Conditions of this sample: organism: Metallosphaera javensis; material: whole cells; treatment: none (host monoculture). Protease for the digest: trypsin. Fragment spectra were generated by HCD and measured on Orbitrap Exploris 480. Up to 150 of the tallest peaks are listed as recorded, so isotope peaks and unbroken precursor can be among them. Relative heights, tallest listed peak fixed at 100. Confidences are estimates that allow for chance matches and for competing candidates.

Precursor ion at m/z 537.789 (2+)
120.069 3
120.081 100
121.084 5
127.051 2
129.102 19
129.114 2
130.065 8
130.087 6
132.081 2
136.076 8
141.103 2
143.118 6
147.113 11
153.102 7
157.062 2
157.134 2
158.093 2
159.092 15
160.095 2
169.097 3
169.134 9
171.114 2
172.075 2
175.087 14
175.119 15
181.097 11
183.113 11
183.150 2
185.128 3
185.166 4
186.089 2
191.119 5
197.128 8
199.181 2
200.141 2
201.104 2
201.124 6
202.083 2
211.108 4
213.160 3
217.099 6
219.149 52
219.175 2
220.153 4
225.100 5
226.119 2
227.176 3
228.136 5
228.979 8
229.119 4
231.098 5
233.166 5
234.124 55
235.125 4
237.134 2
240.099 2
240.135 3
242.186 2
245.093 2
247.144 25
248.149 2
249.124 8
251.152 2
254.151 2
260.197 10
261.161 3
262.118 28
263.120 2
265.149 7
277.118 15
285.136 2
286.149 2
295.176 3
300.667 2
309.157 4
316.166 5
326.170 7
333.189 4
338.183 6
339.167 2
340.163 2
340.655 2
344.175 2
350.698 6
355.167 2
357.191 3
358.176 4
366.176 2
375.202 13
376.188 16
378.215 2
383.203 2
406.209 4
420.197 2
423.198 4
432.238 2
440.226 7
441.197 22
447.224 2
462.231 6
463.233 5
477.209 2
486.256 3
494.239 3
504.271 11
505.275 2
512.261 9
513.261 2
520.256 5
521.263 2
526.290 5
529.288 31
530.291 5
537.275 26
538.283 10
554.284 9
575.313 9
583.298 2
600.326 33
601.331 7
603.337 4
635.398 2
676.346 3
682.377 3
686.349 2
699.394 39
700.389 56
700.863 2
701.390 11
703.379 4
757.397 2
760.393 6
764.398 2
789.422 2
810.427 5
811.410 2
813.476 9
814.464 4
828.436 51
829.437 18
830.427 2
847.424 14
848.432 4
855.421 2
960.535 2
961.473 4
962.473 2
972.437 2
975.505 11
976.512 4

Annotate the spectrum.
ion	m/z
y1	175.119
y3	432.238
y4	529.288
y4^2+	265.149
y5	600.326
y5^2+	300.667
y6	699.394
y7	828.436
y8	975.505
b2	247.144
b3	376.188
y1-NH3	158.093
y2-NH3	344.175
y4-NH3	512.261
y5-NH3	583.298
y7-H2O	810.427
y7-NH3	811.410
y7-NH3^2+	406.209
b3-H2O	358.176
a2	219.149
int. AP-CO	141.103
int. VA-CO	143.118
int. AP	169.097
int. VA	171.114
int. EV-CO	201.124
int. EV-H2O	211.108
int. EV	229.119
int. APA	240.135
int. FE-CO	249.124
int. FE	277.118
int. FEVA	447.224
Imm-F	120.081
Imm-R	129.114
Imm-W	159.092
Imm-F 13C	121.084
Imm-W 13C	160.095
a2 13C	220.153
b2 13C	248.149
y4-NH3 13C	513.261
y4 13C	530.291
y5 13C	601.331
y7 13C	829.437
y8 13C	976.512

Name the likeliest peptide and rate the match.
VFEVAPAWR (confidence 0.99)